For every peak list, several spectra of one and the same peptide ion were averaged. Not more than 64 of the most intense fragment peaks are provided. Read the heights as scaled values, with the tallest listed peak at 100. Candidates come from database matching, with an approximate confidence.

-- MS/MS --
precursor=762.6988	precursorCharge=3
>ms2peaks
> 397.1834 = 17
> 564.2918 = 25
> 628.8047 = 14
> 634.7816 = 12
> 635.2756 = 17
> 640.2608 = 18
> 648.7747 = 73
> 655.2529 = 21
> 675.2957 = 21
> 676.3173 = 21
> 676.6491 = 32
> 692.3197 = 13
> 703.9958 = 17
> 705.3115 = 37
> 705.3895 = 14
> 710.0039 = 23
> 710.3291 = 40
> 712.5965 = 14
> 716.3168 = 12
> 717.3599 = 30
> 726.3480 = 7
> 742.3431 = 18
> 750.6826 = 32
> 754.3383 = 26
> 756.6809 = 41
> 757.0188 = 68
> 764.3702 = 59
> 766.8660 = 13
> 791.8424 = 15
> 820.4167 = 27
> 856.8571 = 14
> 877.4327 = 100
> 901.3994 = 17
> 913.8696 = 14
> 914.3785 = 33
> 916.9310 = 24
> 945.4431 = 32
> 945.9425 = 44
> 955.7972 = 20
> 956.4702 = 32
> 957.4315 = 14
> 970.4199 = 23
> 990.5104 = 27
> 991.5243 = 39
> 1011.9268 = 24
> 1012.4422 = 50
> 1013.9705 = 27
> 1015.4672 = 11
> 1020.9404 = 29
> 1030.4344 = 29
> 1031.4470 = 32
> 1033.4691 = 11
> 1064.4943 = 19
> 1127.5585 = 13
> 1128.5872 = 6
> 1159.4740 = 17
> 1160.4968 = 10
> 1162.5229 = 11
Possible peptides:
- GTTHGSNVFEEHIGDMNITVK, probability 99%
PTMs: none
Elemental formula: C97H152N28O34S
Share of listed intensity explained: 70%
Bond coverage: 16 of 20
Order not fixed by the main ion series: G1-T2, S6-V8, V20-K21
Identified fragments:
b4: 397.1834
y10^2: 564.2918
y11^2: 628.8047
b12-NH3^2: 640.2608
b12^2: 648.7747
y18^3: 676.3173
y18^3 13C: 676.6491
b13^2: 705.3115
y6: 705.3895
y19^3: 710.0039
y19^3 13C: 710.3291
a8: 726.3480
b8: 754.3383
precursor-H2O^3: 756.6809
precursor-NH3^3: 757.0188
y13^2: 766.8660
y7: 820.4167
b16^2: 856.8571
y8: 877.4327
b9: 901.3994
b17^2: 913.8696
y16^2: 916.9310
y17^2: 945.4431
y17^2 13C: 945.9425
b18^2: 970.4199
y9: 990.5104
b19-H2O^2: 1011.9268
b10-H2O: 1012.4422
y18^2: 1013.9705
b19^2: 1020.9404
b10: 1030.4344
b10 13C: 1031.4470
y19^2: 1064.4943
y10: 1127.5585
b11: 1159.4740
b11 13C: 1160.4968

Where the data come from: Taxon: Zea mays. Fragmentation mode: CID.